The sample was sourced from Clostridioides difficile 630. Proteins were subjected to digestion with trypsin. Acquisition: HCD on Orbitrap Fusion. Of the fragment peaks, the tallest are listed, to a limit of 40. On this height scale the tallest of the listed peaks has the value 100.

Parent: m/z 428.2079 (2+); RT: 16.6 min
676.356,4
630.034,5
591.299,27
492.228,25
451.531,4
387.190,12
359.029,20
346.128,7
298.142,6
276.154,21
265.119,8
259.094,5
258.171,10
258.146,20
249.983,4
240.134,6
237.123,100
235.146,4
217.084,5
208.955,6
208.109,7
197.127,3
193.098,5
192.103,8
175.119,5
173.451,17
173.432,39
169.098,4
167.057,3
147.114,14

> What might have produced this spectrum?
TYVSEEK - 0.95

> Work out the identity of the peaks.
y1+ (147.114); internal SE (217.084); a2+ (237.123); y2-H2O+ (258.146); internal EE (259.094); b2+ (265.119); y2+ (276.154); internal SEE (346.128); y3-H2O+ (387.190); y4+ (492.228); y5+ (591.299)

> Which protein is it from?
Ribosomal protein L11 methyltransferase (prmA, Q182D8), residues 69 to 75.

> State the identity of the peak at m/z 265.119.
m/z 265.119: b2+, the first 2 residues (TY), charge 1+.

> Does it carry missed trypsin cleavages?
No, none.

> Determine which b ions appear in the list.
b2.